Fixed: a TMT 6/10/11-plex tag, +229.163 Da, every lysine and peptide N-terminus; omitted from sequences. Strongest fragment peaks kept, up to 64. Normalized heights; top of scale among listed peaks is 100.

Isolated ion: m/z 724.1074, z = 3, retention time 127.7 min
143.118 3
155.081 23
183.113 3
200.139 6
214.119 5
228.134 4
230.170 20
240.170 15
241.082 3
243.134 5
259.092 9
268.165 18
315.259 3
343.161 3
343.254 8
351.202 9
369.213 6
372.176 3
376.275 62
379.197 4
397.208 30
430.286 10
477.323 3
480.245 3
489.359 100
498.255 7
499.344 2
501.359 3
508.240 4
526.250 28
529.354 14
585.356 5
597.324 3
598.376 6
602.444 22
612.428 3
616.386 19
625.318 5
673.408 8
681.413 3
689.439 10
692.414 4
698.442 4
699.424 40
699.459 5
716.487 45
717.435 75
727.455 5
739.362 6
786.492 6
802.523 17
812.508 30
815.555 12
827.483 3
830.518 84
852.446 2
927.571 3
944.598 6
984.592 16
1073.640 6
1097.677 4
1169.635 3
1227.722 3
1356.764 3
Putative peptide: LSVSTIPGIEEVNIIK
Reliability: 0.99
Modified residues: only the fixed ones; Molecular formula: C93[13C]8H174N20[15N]2O29; Theoretical neutral mass: 2169.3026 Da; Error: -1.0 ppm; Protein match: Transcription factor BTF3 (uncNacbeta, Q9VPR2); Precursor neutral mass: 2169.300 Da; Stretches of unproven order: none
Assigned peaks: {"y2": 489.359, "b6": 830.518, "b5": 717.435, "y1": 376.275, "y4": 716.487, "b5-H2O": 699.424, "int. PGIE": 397.208, "b6-H2O": 812.508, "int. PGIEE": 526.250, "int. PG": 155.081, "y3": 602.444, "cleaved tag": 230.170, "b4": 616.386, "int. IPG": 268.165, "a6": 802.523, "b8": 984.592, "b3": 529.354, "y5": 815.555, "b2": 430.286, "a5": 689.439, "int. EE": 259.092, "b1": 343.254, "int. TIPG": 369.213, "y6": 944.598, "b4-H2O": 598.376, "int. NI-CO": 200.139, "y7": 1073.640, "int. VN": 214.119, "int. PGIEEV": 625.318, "y4-NH3": 699.459, "int. IE": 243.134, "y8-NH3^2": 585.356, "b9": 1097.677, "int. NI": 228.134, "int. EE-H2O": 241.082, "a3": 501.359, "int. IEE": 372.176, "a1": 315.259, "int. EVN": 343.161, "b7": 927.571}
Likely also present: AQGVLENLDVLVSQTK (3+, m/z 724.76): y2 477.323, y4 692.414, b5 698.442, b6 827.483, b9 1169.635

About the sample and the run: Sample source (organism): Drosophila melanogaster. Conditions of this sample: run type: fraction series; strain: w1118; material: thorax (skeletal muscle), male; mixed conditions: age 1 week and 8 weeks; fraction: 1. Protease: trypsin. Spectra from Orbitrap Fusion, fragmentation method HCD.